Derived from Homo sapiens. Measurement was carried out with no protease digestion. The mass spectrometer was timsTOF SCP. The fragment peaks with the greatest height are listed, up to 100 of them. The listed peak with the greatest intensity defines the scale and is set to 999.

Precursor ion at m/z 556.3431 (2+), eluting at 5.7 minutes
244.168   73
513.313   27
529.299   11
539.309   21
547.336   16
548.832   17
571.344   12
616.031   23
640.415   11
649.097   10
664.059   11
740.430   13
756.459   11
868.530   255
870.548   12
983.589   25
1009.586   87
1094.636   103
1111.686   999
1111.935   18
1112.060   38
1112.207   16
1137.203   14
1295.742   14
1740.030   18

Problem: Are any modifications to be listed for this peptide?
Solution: None to report.

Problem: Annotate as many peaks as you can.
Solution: precursor 1111.686; b8 868.530; y2 244.168; y9 983.589; precursor-H2O^2 547.336; y5 571.344; b6 640.415; y7 756.459

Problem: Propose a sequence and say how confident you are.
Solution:
  KLNGKVIDPK [99%]